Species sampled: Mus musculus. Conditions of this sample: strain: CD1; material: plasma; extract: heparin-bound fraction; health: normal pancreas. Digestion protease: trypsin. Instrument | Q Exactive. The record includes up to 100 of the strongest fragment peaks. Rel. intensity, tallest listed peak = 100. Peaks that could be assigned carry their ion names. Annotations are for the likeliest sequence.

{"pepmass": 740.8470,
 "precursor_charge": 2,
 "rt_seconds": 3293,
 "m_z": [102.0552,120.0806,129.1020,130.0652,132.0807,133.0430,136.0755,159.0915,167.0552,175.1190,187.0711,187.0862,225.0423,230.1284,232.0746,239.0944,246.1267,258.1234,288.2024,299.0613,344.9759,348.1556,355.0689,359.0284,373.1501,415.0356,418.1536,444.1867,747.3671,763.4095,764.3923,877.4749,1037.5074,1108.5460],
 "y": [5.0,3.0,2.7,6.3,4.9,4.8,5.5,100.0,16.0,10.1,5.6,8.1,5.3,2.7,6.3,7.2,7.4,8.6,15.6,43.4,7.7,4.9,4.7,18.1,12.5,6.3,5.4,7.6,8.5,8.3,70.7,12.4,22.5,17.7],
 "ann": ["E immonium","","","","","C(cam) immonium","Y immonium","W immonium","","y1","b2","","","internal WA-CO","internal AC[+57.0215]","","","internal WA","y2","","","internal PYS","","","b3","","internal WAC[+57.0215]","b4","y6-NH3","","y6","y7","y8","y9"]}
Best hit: GEWAC[+57.0215]IPYSQ[+0.9840]LR [probable, 95%]
Modified residues: carbamidomethylation on C5 and deamidation on Q10 | Molecular formula: C66H97N17O20S | Calculated mass: 1479.6817 Da | Explained intensity: 69% | Backbone bonds with an ion: 7 of 11 | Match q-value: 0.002 | Protein match: Fibronectin (Fn1, P11276) | Position in protein: 504-515 | Organism: Mus musculus